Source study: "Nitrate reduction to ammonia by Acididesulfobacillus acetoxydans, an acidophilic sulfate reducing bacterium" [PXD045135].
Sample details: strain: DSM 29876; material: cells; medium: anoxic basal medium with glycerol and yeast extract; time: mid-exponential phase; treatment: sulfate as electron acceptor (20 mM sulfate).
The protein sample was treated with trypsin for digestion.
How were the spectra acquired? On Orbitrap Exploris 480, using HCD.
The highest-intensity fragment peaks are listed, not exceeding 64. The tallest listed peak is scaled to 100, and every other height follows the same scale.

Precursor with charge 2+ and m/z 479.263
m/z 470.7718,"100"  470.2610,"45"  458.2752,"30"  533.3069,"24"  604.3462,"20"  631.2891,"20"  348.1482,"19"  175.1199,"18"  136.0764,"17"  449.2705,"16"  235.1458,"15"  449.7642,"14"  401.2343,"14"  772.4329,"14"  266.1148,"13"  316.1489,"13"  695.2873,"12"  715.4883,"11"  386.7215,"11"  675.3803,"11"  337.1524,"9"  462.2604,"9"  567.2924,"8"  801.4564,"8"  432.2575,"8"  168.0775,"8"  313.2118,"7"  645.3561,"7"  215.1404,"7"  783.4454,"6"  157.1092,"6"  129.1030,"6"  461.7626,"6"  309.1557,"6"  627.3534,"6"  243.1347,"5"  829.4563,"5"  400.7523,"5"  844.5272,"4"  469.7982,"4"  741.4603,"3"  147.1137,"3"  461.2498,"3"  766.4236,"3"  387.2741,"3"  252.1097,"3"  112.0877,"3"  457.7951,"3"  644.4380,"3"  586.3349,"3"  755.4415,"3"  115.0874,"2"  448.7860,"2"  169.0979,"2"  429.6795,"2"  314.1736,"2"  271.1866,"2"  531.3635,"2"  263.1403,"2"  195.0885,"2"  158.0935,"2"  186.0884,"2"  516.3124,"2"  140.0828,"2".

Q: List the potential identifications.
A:
1. QGPAATGRLS - very high, 99%

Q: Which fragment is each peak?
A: Imm-R-NH3 112.0877 | a2 158.0935 | b2-H2O 168.0775 | b2 186.0884 | b3-NH3 266.1148 | b4-NH3 337.1524 | y8 2+ 386.7215 | y4 432.2575 | precursor-H2O 2+ 470.2610 | y5 533.3069 | y6-H2O 586.3349 | y6 604.3462 | y7 675.3803 | y8 772.4329 | y9 829.4563
Likely also present: RREEVLR, charge 2, m/z 479.29; its peaks: y1 175.1199 | b2 313.2118 | y3 387.2741 | y5 645.3561 | b6 783.4454 | y6 801.4564